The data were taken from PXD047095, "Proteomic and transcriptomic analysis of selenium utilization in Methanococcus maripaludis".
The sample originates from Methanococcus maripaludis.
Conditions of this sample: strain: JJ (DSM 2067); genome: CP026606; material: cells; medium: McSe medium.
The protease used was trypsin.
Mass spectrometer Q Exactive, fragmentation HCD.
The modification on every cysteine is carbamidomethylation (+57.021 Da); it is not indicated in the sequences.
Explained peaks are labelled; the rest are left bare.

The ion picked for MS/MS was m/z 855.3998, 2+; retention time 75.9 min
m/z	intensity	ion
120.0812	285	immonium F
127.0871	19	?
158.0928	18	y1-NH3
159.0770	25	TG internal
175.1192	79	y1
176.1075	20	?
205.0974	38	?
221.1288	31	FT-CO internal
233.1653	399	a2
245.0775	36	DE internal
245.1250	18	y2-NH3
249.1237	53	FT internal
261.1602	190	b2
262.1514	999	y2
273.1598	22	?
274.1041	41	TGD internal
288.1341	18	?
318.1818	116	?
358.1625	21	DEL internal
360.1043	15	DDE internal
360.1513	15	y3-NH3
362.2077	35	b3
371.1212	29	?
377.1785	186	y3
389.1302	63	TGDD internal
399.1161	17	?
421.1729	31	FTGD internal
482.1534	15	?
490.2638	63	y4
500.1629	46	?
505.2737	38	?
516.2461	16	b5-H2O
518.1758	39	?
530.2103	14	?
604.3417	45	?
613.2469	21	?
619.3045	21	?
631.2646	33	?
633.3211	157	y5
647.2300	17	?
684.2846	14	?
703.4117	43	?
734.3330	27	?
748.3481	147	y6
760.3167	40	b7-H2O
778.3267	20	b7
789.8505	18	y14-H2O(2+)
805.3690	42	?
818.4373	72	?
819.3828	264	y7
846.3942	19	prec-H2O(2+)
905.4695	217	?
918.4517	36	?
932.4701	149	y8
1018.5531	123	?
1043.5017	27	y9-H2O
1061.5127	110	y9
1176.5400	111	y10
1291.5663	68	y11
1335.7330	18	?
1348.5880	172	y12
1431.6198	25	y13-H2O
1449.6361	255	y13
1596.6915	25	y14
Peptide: IFTGDDELADE[+14.0157]LDSR
Certainty: moderate, 80%
Alternatives: IFTGDDELAD[+14.0157]ELDSR [very low, 10%]
Neutral mass: 1708.785 Da